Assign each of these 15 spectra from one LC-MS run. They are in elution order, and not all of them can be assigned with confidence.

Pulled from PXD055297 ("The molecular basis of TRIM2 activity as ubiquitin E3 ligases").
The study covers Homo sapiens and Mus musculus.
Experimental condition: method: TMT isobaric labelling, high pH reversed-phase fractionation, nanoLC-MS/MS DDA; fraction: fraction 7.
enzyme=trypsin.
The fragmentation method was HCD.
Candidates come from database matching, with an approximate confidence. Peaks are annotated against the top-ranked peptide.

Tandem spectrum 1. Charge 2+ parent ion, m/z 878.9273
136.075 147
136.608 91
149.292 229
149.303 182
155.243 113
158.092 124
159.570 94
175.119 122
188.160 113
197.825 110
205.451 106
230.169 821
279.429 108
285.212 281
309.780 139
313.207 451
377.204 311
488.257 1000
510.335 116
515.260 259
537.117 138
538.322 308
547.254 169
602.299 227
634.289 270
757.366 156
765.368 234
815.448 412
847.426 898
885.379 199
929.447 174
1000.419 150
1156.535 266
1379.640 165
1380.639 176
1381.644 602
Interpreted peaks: 175.119 = y1 +R; 488.257 = y6; 757.366 = y9 +PGD; 1380.639 = y16; 377.204 = b1 +(tmt)-M(ox); 929.447 = b7; 158.092 = y1-NH3; 1379.640 = b13-H2O; 230.169 = whole tag
First choice: (tmt)-M(ox)PGAPETAPGDGAGAGR
Probability: 0.90
From protein: Rho-associated protein kinase (Rock2, F8VPK5); Taxon: Mus musculus

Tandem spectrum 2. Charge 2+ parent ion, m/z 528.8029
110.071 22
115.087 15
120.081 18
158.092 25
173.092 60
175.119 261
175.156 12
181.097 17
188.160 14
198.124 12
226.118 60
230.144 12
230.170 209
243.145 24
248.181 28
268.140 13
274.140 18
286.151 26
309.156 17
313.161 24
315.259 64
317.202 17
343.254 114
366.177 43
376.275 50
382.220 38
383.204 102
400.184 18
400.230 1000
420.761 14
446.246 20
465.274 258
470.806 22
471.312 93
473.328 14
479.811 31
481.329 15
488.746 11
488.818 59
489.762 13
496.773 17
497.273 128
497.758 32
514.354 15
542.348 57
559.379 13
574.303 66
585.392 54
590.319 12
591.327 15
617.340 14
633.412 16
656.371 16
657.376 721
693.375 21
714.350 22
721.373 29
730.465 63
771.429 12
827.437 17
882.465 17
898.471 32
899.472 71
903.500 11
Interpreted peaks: 175.119 = y1 +R; 400.230 = y3 +PQ; 714.350 = y6 +QAD; 343.254 = b1 +(tmt)-L; 471.312 = b2 +Q; 542.348 = b3 +A; 657.376 = b4 +D; 158.092 = y1-NH3; 286.151 = y2-NH3; 382.220 = y3-H2O; 383.204 = y3-NH3; 315.259 = a1; 514.354 = a3; 198.124 = internal-PQ-CO; 226.118 = internal-PQ; 230.170 = whole tag
First choice: (tmt)-LQADPQR
Probability: 0.80

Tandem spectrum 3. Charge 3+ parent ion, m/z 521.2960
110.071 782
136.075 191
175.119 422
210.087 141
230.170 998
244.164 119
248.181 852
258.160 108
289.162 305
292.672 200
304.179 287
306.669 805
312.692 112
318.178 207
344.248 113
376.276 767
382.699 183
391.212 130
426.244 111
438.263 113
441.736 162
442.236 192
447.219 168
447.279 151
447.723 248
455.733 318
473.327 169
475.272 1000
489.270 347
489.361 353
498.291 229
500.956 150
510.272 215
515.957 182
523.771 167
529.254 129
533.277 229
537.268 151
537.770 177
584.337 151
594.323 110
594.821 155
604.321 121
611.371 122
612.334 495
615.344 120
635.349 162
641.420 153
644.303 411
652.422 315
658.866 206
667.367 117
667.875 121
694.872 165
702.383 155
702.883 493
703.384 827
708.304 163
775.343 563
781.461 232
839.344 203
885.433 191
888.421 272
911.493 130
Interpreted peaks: 376.276 = y1 +K(tmt); 489.361 = y2 +L; 652.422 = y3 +Y; 781.461 = y4 +E; 258.160 = b2++ +(tmt)-RE; 391.212 = b4++ +HE; 455.733 = b5++ +E; 537.268 = b6++ +Y; 498.291 = b2-NH3; 635.349 = b3-NH3; 318.178 = b3-NH3++; 382.699 = b4-NH3++; 447.219 = b5-NH3++; 110.071 = immonium H; 136.075 = immonium Y; 230.170 = whole tag; 537.770 = b6++ isotope
First choice: (tmt)-REHEEYLK(tmt)
Probability: 0.98

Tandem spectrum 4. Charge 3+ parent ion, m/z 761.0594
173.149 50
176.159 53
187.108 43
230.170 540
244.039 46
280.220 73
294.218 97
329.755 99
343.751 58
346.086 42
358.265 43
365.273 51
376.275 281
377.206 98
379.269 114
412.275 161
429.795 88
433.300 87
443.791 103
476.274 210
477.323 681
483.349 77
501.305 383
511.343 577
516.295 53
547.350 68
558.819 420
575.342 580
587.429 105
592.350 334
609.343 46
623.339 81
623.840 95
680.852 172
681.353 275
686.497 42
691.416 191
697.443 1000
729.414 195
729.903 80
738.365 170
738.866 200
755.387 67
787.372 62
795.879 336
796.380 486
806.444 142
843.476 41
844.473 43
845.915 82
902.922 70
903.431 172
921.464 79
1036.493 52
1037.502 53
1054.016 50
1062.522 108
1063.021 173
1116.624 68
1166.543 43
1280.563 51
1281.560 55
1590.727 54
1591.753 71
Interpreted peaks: 376.275 = y1 +K(tmt); 806.444 = y5; 921.464 = y6 +D; 587.429 = b1 +(tmt)-K(tmt); 294.218 = b1++; 1116.624 = b6; 558.819 = b6++; 680.852 = b8++ +DE; 738.365 = b9++ +D; 358.265 = y1-H2O; 755.387 = prec-NH3+++; 230.170 = whole tag; 681.353 = b8++ isotope; 738.866 = b9++ isotope
First choice: (tmt)-K(tmt)DADVEDEDTEEAK(tmt)
Probability: 0.85
From protein: RNA helicase aquarius (AQR, O60306); Taxon: Homo sapiens

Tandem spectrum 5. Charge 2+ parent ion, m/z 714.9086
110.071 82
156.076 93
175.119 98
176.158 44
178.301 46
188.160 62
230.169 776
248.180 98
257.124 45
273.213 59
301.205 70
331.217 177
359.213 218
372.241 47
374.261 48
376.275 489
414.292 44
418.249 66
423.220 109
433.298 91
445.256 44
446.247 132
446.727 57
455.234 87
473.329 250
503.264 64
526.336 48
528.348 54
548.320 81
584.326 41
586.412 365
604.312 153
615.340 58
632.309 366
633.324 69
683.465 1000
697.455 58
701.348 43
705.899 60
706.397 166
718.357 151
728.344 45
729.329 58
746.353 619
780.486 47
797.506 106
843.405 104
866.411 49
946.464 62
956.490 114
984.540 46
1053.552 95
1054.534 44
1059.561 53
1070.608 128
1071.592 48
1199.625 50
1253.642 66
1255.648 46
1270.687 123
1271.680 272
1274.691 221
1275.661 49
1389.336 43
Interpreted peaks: 376.275 = y1 +K(tmt); 586.412 = y3 +PL; 683.465 = y4 +P; 797.506 = y5 +N; 1070.608 = y8 +SGE; 359.213 = b1 +(tmt)-E; 446.247 = b2 +S; 503.264 = b3 +G; 632.309 = b4 +E; 746.353 = b5 +N; 843.405 = b6 +P; 780.486 = y5-NH3; 728.344 = b5-H2O; 729.329 = b5-NH3; 331.217 = a1; 418.249 = a2; 604.312 = a4; 718.357 = a5; 705.899 = prec-H2O++; 706.397 = prec-NH3++; 230.169 = whole tag
First choice: (tmt)-ESGENPPLK(tmt)
Probability: 0.99
From protein: Chromosome-associated kinesin KIF4 (Kif4, P33174); Taxon: Mus musculus

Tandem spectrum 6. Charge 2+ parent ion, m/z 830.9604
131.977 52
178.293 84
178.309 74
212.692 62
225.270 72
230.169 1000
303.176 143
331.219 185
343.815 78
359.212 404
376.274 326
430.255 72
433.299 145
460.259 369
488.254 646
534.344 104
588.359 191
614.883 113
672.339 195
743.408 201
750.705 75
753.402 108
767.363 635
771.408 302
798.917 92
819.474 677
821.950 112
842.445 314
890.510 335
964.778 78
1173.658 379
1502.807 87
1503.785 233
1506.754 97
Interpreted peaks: 376.274 = y1 +K(tmt); 433.299 = y2 +G; 534.344 = y3 +T; 819.474 = y6 +PTS; 890.510 = y7 +A; 1173.658 = y10 +PSV; 359.212 = b1 +(tmt)-E; 488.254 = b2 +E; 672.339 = b4 +PS; 771.408 = b5 +V; 842.445 = b6 +A; 753.402 = b5-H2O; 331.219 = a1; 460.259 = a2; 743.408 = a5; 821.950 = prec-H2O++; 230.169 = whole tag
First choice: (tmt)-EEPSVAPTSTGK(tmt)
Probability: 0.99
From protein: NADH dehydrogenase [ubiquinone] 1 alpha subcomplex assembly factor 2 (Ndufaf2, Q59J78); Taxon: Mus musculus

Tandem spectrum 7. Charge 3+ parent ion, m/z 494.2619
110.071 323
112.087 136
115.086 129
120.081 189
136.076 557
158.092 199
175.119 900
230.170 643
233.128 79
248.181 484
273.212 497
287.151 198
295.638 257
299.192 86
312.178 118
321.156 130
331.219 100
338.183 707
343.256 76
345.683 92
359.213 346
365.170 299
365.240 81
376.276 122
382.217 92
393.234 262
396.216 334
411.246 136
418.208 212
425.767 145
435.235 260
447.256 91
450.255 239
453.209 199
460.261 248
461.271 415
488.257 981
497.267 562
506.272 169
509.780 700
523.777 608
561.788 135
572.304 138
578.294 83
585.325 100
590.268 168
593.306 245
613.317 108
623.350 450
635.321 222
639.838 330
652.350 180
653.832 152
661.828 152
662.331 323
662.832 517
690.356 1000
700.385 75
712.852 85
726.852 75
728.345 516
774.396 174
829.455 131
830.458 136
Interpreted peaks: 175.119 = y1 +R; 338.183 = y2 +Y; 435.235 = y3 +P; 506.272 = y4 +A; 593.306 = y5 +S; 690.356 = y6 +P; 345.683 = y6++; 497.267 = y8++ +FR; 561.788 = y9++ +E; 359.213 = b1 +(tmt)-E; 488.257 = b2 +E; 635.321 = b3 +F; 396.216 = b4++ +R; 523.777 = b7++ +PSA; 572.304 = b8++ +P; 653.832 = b9++ +Y; 158.092 = y1-NH3; 321.156 = y2-NH3; 418.208 = y3-NH3; 774.396 = b4-NH3; 331.219 = a1; 460.261 = a2; 112.087 = immonium R-NH3; 120.081 = immonium F; 136.076 = immonium Y; 230.170 = whole tag
First choice: (tmt)-EEFRPSAPYR
Probability: 0.99
From protein: 4-aminobutyrate aminotransferase, mitochondrial (Abat, P61922); Taxon: Mus musculus

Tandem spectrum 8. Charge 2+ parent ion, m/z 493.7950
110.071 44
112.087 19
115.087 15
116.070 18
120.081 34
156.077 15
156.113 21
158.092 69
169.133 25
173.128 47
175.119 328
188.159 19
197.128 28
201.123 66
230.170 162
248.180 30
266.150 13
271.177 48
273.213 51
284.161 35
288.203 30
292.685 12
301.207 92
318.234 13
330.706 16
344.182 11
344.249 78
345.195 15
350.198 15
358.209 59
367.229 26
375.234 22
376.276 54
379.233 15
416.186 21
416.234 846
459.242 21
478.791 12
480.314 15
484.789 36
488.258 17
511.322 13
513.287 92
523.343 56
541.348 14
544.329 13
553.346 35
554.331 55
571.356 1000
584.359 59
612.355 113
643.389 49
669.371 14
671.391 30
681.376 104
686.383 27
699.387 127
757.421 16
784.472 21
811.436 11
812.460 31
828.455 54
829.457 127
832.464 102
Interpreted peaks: 175.119 = y1 +R; 288.203 = y2 +L; 375.234 = y3 +S; 571.356 = y5 +PV; 686.383 = y6 +D; 301.207 = b1 +(tmt)-A; 416.234 = b2 +D; 513.287 = b3 +P; 612.355 = b4 +V; 699.387 = b5 +S; 158.092 = y1-NH3; 271.177 = y2-NH3; 358.209 = y3-NH3; 553.346 = y5-H2O; 554.331 = y5-NH3; 681.376 = b5-H2O; 273.213 = a1; 584.359 = a4; 671.391 = a5; 484.789 = prec-H2O++; 169.133 = internal-PV-CO; 173.128 = internal-SL-CO; 197.128 = internal-PV; 201.123 = internal-SL; 266.150 = internal-PVS-H2O; 284.161 = internal-PVS; 112.087 = immonium R-NH3; 230.170 = whole tag
First choice: (tmt)-ADPVSLR
Probability: 0.99
From protein: G protein-regulated inducer of neurite outgrowth 1 (Gprin1, Q3UNH4); Taxon: Mus musculus

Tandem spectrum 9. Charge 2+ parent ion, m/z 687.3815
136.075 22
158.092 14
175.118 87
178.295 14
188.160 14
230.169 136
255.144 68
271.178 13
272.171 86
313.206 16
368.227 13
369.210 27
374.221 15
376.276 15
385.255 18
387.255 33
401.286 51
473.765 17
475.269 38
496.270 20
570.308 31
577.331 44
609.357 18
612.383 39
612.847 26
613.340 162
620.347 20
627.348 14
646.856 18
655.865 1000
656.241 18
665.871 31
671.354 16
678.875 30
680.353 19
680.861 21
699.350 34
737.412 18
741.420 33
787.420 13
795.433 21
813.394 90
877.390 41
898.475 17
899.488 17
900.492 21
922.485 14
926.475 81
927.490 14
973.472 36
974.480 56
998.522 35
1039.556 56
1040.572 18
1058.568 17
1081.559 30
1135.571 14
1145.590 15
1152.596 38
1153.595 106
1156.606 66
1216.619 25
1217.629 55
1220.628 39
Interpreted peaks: 175.118 = y1 +R; 401.286 = y3 +IL; 899.488 = y8; 374.221 = b2 +(tmt)-SG; 475.269 = b3 +T; 787.420 = b6 +PSQ; 973.472 = b8 +AD; 158.092 = y1-NH3; 271.178 = y2-NH3; 1039.556 = y10-H2O; 678.875 = prec-NH3++; 230.169 = whole tag
First choice: (tmt)-SGTPSQADILR
Probability: 0.90
From protein: DNA-dependent protein kinase catalytic subunit (Prkdc, P97313); Taxon: Mus musculus
Likely interfering peptide: (tmt)-M(ox)QEENIIPR (2+), giving 272.171 = y2; 385.255 = y3; 612.383 = y5; 741.420 = y6; 877.390 = b5; 998.522 = y8

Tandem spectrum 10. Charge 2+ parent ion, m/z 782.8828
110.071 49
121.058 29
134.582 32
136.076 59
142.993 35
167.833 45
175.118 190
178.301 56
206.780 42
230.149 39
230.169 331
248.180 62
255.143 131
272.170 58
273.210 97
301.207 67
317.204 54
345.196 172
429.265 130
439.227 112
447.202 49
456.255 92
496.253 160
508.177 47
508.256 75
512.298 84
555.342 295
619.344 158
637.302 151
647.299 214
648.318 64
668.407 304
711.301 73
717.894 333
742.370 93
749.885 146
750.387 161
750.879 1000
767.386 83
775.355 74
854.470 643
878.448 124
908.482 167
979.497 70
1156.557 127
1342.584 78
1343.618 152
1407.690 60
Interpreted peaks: 175.118 = y1 +R; 439.227 = y3 +TY; 345.196 = b1 +(tmt)-D; 508.256 = b2 +Y; 637.302 = b3 +E; 750.387 = b4 +L; 878.448 = b5 +Q; 979.497 = b6 +T; 1156.557 = y9-CH4SO; 317.204 = a1; 750.879 = prec-CH4SO++; 136.076 = immonium Y; 230.169 = whole tag
First choice: (tmt)-DYELQTM(ox)TYR
Probability: 0.90

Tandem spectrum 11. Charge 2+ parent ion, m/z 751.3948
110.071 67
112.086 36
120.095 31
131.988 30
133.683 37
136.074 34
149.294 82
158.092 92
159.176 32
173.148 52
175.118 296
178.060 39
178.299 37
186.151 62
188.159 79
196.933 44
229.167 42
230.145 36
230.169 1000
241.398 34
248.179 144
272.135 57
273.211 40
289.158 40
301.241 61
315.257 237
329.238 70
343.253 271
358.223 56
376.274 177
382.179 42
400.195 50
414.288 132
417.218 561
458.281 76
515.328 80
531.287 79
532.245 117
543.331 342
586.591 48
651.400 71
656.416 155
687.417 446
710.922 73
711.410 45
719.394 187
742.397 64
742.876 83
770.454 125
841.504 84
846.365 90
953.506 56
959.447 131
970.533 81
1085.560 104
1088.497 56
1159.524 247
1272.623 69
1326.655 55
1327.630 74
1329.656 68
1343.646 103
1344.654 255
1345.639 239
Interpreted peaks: 175.118 = y1 +R; 289.158 = y2 +N; 417.218 = y3 +Q; 532.245 = y4 +D; 846.365 = y7 +NAE; 959.447 = y8 +L; 1088.497 = y9 +E; 1159.524 = y10 +A; 343.253 = b1 +(tmt)-L; 414.288 = b2 +A; 543.331 = b3 +E; 656.416 = b4 +L; 770.454 = b5 +N; 970.533 = b7 +AE; 1085.560 = b8 +D; 158.092 = y1-NH3; 272.135 = y2-NH3; 400.195 = y3-NH3; 953.506 = b7-NH3; 315.257 = a1; 742.876 = prec-NH3++; 112.086 = immonium R-NH3; 230.169 = whole tag
First choice: (tmt)-LAELNAEDQNR
Probability: 0.99

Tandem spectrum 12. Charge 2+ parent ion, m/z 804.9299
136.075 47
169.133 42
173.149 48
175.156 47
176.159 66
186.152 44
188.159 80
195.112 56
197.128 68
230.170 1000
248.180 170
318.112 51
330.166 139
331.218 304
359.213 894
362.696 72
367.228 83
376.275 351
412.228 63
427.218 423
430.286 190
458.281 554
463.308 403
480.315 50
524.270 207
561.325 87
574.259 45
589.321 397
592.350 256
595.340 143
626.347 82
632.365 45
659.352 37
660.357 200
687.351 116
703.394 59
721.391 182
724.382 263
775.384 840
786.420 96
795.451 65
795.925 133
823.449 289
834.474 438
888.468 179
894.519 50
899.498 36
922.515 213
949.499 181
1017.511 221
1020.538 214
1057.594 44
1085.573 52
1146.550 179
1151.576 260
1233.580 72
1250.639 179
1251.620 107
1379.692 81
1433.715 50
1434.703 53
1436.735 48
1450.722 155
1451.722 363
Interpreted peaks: 376.275 = y1 +K(tmt); 463.308 = y2 +S; 592.350 = y3 +E; 721.391 = y4 +E; 834.474 = y5 +L; 949.499 = y6 +D; 1020.538 = y7 +A; 1151.576 = y8 +M; 1250.639 = y9 +V; 359.213 = b1 +(tmt)-E; 458.281 = b2 +V; 589.321 = b3 +M; 660.357 = b4 +A; 775.384 = b5 +D; 888.468 = b6 +L; 1017.511 = b7 +E; 1146.550 = b8 +E; 1233.580 = b9 +S; 331.218 = a1; 430.286 = a2; 561.325 = a3; 632.365 = a4; 795.925 = prec-H2O++; 318.112 = internal-MAD; 230.170 = whole tag
First choice: (tmt)-EVMADLEESK(tmt)
Probability: 0.99
From protein: AMP deaminase 2 (Ampd2, Q9DBT5); Taxon: Mus musculus

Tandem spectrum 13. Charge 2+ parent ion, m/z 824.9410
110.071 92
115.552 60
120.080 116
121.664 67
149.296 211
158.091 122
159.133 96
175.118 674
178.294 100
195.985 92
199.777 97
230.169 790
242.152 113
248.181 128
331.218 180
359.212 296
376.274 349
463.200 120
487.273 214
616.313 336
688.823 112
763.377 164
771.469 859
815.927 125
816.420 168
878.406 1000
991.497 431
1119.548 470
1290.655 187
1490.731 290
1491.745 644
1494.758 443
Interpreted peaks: 175.118 = y1 +R; 771.469 = y6; 1290.655 = y10; 359.212 = b1 +(tmt)-E; 487.273 = b2 +Q; 616.313 = b3 +E; 763.377 = b4 +F; 878.406 = b5 +D; 991.497 = b6 +L; 1119.548 = b7 +Q; 158.091 = y1-NH3; 331.218 = a1; 815.927 = prec-H2O++; 816.420 = prec-NH3++; 120.080 = immonium F; 230.169 = whole tag
First choice: (tmt)-EQEFDLQLLER
Probability: 0.99

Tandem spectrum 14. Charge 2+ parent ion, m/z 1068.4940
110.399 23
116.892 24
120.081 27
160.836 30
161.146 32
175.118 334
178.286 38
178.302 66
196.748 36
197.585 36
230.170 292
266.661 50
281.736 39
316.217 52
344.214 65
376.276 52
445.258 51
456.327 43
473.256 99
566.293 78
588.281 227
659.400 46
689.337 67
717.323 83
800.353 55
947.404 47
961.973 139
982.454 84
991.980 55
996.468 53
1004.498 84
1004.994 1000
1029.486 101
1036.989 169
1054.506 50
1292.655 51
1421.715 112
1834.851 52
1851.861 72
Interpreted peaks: 175.118 = y1 +R; 566.293 = y4 +YID; 344.214 = b1 +(tmt)-N; 473.256 = b2 +E; 588.281 = b3 +D; 717.323 = b4 +E; 316.217 = a1; 445.258 = a2; 120.081 = immonium F; 230.170 = whole tag
First choice: (tmt)-NEDEM(ox)M(ox)VAIFEYIDR
Probability: 0.90

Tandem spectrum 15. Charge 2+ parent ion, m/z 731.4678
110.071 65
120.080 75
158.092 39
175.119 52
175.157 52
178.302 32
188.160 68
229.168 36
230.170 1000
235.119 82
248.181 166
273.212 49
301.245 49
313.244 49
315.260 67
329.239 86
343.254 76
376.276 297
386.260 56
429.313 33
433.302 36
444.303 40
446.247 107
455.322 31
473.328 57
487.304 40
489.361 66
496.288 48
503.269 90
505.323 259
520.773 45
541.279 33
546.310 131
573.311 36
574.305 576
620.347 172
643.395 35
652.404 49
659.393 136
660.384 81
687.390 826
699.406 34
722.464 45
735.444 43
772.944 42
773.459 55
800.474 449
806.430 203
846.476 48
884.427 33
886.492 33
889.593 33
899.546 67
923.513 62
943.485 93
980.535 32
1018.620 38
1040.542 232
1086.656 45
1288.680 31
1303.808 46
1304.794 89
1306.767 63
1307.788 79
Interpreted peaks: 376.276 = y1 +K(tmt); 489.361 = y2 +L; 889.593 = y6; 343.254 = b1 +(tmt)-I; 444.303 = b2 +T; 660.384 = b4 +ES; 773.459 = b5 +L; 1086.656 = b8 +SLL; 315.260 = a1; 722.464 = prec-H2O++; 230.170 = whole tag
First choice: (tmt)-ITESLSLLK(tmt)
Probability: 0.55
Alternatives: (tmt)-ITESLSILK(tmt) - 0.30